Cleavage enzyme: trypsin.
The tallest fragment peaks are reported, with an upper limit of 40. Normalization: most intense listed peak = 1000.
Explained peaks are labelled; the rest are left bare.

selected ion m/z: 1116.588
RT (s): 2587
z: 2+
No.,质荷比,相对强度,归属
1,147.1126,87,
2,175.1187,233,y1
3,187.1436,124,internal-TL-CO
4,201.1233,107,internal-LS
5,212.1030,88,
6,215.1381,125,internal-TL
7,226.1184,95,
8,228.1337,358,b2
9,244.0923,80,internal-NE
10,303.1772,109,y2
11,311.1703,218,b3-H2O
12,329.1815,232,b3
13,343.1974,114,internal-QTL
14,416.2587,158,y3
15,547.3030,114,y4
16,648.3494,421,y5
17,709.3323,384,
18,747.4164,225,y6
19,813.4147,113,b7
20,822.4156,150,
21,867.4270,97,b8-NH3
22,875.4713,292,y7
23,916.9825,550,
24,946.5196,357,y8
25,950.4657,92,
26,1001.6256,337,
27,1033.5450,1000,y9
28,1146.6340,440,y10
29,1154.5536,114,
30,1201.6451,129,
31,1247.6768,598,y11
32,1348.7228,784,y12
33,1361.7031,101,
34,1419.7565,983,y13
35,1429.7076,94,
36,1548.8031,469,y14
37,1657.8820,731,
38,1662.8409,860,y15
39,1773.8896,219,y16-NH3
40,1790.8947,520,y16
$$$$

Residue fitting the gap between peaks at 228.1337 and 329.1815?
The gap amounts to 101.0478; the matching residue is threonine (T) at residue mass 101.0477.

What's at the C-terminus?
Arginine, symbol R.

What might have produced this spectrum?
VQTLQNEATTLSAQVTMLQR
ID confidence: 0.99
Competing matches: -

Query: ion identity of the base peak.
At m/z 1033.5450 the ion is y9, which denotes the last 9 residues (SAQVTMLQR), charge 1+.

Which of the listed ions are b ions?
b2, b3 and b7.